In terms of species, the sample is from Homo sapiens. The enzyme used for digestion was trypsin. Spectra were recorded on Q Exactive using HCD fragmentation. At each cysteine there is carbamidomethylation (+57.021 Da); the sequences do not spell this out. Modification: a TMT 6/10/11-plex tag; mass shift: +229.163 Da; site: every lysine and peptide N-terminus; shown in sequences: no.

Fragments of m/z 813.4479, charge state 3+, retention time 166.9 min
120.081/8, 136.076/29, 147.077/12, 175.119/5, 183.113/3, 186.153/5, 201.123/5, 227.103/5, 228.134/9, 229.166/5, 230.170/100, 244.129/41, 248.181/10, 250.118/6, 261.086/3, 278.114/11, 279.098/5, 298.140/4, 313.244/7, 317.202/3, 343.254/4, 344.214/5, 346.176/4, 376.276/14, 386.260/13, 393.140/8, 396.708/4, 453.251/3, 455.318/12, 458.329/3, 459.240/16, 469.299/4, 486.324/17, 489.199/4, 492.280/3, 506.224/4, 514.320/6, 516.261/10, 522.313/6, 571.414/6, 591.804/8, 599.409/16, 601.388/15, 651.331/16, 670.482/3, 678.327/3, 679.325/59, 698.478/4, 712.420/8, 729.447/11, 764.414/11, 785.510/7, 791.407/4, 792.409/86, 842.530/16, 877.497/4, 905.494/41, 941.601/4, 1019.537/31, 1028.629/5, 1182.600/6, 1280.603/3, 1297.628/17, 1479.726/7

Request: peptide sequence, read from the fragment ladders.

The neutral mass calculated from the precursor m/z 813.4479 and charge 3+ is 2437.322 Da.

Series: y; read from: C-terminus; start: water plus a proton (19.018):
y1 147.077: +128.059 = Q
y2 244.129: +97.052 = P
y3 601.388: +357.259 = K(+229.16)
y4 729.447: +128.059 = Q
y5 842.530: +113.083 = L/I
y6 941.601: +99.071 = V
y7 1028.629: +87.028 = S
Delta mass, final y ion to intact peptide (MH+): 1409.70 = an open gap

Start at 1.007 (a proton) and follow the b series from the N-terminus:
b1 344.214: +343.207 = N with the terminal +229.16
b2 459.240: +115.026 = D
b3 516.261: +57.021 = G
b4 679.325: +163.064 = Y
b5 792.409: +113.084 = L/I
b6 905.494: +113.085 = L/I
b7 1019.537: +114.043 = N
b8 1182.600: +163.063 = Y
b9 1297.628: +115.028 = D

Across the two ladders, b 1297.628 to the complement of y 1028.629: 113.08 = L/I

NDGYLLNYDLSVLQKPQ is the matched peptide, and its calculated mass is 2437.326 Da. The masses do not tell L from I, so that choice is not read from the ladders.

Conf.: 0.99
Ions assigned: whole tag = 230.170 | b5 = 792.409 | b4 = 679.325 | b6 = 905.494 | y2 = 244.129 | b7 = 1019.537 | imm(Y) = 136.076 | b9 = 1297.628 | int QK = 486.324 | a4 = 651.331 | y5 = 842.530 | b2 = 459.240 | int LQK = 599.409 | y3 = 601.388 | int KP = 455.318 | y1 = 147.077 | y4 = 729.447 | a5 = 764.414 | int NY = 278.114 | b3 = 516.261 | int LN = 228.134 | int NYD = 393.140 | y4-NH3 = 712.420 | b11-H2O = 1479.726 | int NY-CO = 250.118 | b8 = 1182.600 | y2-NH3 = 227.103 | int YD = 279.098 | b1 = 344.214 | y7 = 1028.629 | int LS = 201.123 | y6 = 941.601 | a6 = 877.497 | int VLQK = 698.478 | int LNYD = 506.224 | b9-NH3 = 1280.603 | int QK-CO = 458.329 | int LS-H2O = 183.113